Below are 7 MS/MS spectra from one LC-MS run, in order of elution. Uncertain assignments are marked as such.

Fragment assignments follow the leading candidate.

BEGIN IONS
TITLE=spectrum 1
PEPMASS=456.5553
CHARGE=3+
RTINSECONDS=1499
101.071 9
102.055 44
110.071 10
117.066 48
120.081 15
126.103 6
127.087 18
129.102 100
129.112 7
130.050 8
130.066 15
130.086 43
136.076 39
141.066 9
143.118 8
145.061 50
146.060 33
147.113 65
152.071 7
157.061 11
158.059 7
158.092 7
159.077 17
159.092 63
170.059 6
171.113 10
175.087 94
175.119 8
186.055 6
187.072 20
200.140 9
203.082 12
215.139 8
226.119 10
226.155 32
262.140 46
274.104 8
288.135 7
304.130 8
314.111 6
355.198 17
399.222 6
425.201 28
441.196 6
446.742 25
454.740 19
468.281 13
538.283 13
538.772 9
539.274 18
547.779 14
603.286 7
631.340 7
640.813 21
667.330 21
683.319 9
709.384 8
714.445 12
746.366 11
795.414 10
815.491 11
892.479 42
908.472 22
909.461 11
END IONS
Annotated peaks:
Imm-E 102.055
a2 117.066
y1-H2O 129.102
y1-NH3 130.086
Imm-Y 136.076
b2 145.061
y1 147.113
int GE-CO 159.077
Imm-W 159.092
int GE 187.072
int PK 226.155
y2 262.140
b3 274.104
int PKE 355.198
y3 425.201
y7^2 446.742
int PKEI 468.281
y4 538.283
y8-H2O^2 538.772
y8^2 547.779
y10^2 640.813
y5 667.330
b6-H2O 683.319
y7 892.479
Candidates:
1. SGEW[Oxidation]PKEIYDK (0.55)
2. SGEWP[Oxidation]KEIYDK (0.20)
Too few site-determining ions to place the modification firmly.

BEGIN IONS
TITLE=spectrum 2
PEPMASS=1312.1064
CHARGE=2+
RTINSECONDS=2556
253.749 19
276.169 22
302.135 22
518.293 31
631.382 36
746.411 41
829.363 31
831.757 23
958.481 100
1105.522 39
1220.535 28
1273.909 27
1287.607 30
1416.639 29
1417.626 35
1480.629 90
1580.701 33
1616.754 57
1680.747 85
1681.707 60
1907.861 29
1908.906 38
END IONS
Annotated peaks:
y2 276.169
int TEA 302.135
y4 518.293
y5 631.382
y6 746.411
b8 829.363
y8 958.481
y9 1105.522
y10 1220.535
y12-CH4SO 1416.639
y12 1480.629
y14-CH4SO 1616.754
y14 1680.747
y16 1907.861
Candidates:
1. ITEADGQNITVEMDM[Oxidation]PDDIEITR selected as M+1 (0.98)
Modifications: oxidation on M15
Intensity explained: 71%
Residues whose order the peaks leave open: I1-Q7, T10-V11, E12-M13, P16-D17, E20-I21, T22-R23

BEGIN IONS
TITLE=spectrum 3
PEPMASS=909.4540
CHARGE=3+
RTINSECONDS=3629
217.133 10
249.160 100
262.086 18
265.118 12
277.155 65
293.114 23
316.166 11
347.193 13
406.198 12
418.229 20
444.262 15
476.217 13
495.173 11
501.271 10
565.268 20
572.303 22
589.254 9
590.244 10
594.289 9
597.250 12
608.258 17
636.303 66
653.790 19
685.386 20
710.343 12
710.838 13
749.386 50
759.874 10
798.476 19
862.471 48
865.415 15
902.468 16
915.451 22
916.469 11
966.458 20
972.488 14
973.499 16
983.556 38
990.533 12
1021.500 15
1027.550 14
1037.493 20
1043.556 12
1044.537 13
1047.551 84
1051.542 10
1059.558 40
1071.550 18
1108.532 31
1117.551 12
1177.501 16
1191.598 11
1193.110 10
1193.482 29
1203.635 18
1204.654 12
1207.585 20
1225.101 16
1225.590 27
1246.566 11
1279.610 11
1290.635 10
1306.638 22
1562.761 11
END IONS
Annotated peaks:
a2 249.160
int YE-CO 265.118
b2 277.155
int YE 293.114
int PFA 316.166
y3 347.193
b3 406.198
y4 418.229
int PFAK 444.262
int YESD 495.173
y5-CH4SO 501.271
y5 565.268
y6-CH4SO 572.303
b5-H2O 590.244
b5 608.258
y6 636.303
y7-CH4SO 685.386
y7 749.386
y8-CH4SO 798.476
y8 862.471
y9-NH3 973.499
y10-CH4SO 983.556
y9 990.533
y20-CH4SO^2 1027.550
y10 1047.551
y20^2 1059.558
y12 1203.635
y23^2 1225.101
b23^2 1225.590
b11 1279.610
y24^2 1306.638
Candidates:
1. IYESDPFAKLDQDGVGQLIAM[Oxidation]AAEK selected as M+1 (0.98)
Modifications: oxidation on M21
Intensity explained: 64%
Residues whose order the peaks leave open: S4-D5, P6-D11, Q12-D13, G14-V15, E24-K25

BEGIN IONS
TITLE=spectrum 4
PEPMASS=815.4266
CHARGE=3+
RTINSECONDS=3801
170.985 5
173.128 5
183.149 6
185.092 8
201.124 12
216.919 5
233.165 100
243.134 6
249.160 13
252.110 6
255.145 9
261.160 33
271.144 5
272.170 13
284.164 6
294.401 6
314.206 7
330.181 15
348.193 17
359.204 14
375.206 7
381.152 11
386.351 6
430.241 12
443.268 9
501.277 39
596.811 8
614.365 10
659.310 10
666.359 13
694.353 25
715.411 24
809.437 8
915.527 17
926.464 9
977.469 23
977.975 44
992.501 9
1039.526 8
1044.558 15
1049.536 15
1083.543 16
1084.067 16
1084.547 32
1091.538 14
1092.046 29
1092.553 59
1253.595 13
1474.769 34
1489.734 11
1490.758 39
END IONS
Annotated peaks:
int IS-CO 173.128
int SP 185.092
int IS 201.124
a2 233.165
int LE 243.134
int NH 252.110
y2-NH3 255.145
b2 261.160
y2 272.170
int ISL 314.206
b3-H2O 330.181
b3 348.193
y3 359.204
int ENH 381.152
y4 430.241
b4-H2O 443.268
y5 501.277
y6 614.365
y7 715.411
y9 915.527
y17^2 992.501
y10 1044.558
y19-H2O^2 1083.543
y19^2 1092.553
y13 1490.758
Candidates:
1. FISLLENHPW[Oxidation]FEVTTLAASPR (0.35)
2. FISLLENH[Oxidation]PWFEVTTLAASPR (0.25)
3. FISLLENHP[Oxidation]WFEVTTLAASPR (0.15)
Too few site-determining ions to place the modification firmly.

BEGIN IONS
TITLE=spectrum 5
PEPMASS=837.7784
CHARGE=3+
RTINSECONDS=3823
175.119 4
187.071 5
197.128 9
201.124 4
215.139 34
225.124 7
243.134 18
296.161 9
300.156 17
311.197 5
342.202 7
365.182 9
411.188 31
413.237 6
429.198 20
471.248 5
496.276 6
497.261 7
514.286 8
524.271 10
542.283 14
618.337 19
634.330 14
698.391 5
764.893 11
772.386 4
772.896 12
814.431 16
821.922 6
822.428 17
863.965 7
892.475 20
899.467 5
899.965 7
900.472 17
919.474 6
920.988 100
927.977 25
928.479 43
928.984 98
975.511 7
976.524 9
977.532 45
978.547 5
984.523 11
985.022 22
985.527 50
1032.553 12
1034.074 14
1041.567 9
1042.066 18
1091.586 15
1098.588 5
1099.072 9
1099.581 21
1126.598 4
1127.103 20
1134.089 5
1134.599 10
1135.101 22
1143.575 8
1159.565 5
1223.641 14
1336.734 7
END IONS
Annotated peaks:
y1 175.119
int AD 187.071
int IS 201.124
a2 215.139
b2-H2O 225.124
b2 243.134
b3-H2O 296.161
int LAD 300.156
int DLL 342.202
b4-H2O 411.188
int LADL 413.237
b4 429.198
a5 514.286
b5-H2O 524.271
b5 542.283
y5 634.330
y14^2 772.896
y15^2 822.428
y17^2 900.472
y18^2 928.984
y19-H2O^2 976.524
y19^2 985.527
y20^2 1042.066
y21^2 1099.581
y22^2 1135.101
y10 1159.565
Candidates:
1. ELADLLGGVVGATRPAIEDGW[Oxidation]ISR (0.25)
2. ELADLLGGVVGATRP[Oxidation]AIEDGWISR (0.10)
Too few site-determining ions to place the modification firmly.

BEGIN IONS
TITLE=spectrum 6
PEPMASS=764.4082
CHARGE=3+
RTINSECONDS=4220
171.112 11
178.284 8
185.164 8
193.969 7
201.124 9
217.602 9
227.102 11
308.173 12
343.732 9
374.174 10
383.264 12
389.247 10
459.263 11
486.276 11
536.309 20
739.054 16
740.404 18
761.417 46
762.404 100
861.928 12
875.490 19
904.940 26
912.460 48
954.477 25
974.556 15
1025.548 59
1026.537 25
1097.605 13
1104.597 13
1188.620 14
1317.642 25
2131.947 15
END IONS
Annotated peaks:
b2 171.112
int PQ[Deamidated] 227.102
b3 308.173
int PQ[Deamidated]F 374.174
y3 389.247
y4 536.309
b7 740.404
y6 762.404
y7 875.490
b9 912.460
y8 974.556
b10 1025.548
b11 1188.620
b12 1317.642
Candidates:
1. VAHYGLVGDLYEVIPQ[Deamidated]FIEK (0.95)
Modifications: deamidation on Q16
Precursor mass error: +6.2 ppm
Intensity explained: 58%
Residues whose order the peaks leave open: V1-A2, Y4-V7, G8-D9, P15-Q16, I18-K20

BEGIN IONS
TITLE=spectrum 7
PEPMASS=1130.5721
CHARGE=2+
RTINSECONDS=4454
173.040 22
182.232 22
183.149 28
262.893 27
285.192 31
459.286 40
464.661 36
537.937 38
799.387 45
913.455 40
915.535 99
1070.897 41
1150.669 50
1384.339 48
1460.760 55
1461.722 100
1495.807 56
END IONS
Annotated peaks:
y5 459.286
b8 799.387
y9 915.535
y14 1460.760
Candidates:
1. DTDTPLGVMDGLEPVLM[Oxidation]GLAAK selected as M+1 (0.55)

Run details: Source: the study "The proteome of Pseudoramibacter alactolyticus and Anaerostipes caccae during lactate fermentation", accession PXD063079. The study covers Anaerostipes caccae and Pseudoramibacter alactolyticus. enzyme=trypsin. Tandem mass spectra were obtained on Q Exactive by means of HCD fragmentation.